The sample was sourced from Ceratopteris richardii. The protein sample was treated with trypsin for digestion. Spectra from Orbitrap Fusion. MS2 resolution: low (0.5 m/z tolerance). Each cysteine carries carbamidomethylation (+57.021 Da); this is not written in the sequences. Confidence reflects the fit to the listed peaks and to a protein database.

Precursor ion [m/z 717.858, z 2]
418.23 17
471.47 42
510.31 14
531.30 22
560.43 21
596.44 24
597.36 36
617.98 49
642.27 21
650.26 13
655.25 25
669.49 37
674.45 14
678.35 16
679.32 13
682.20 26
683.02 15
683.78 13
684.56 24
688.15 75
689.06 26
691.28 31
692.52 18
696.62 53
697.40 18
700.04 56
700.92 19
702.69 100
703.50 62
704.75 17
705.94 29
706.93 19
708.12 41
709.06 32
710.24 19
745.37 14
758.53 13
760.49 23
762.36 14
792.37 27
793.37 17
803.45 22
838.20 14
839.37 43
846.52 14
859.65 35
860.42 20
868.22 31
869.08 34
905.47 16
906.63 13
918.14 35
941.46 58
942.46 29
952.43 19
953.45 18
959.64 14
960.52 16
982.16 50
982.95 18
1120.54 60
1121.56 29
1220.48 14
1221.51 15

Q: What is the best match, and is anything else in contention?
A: AENPAIELSSEFK
Reliability: secure
Also possible: none found

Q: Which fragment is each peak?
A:
510.31 y(4)+
596.44 b(6)+
597.36 y(5)+
617.98 y(11)++
839.37 y(7)+
952.43 y(8)+
1120.54 y(10)+
1121.56 y(10)+ 13C

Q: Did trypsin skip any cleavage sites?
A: It has none.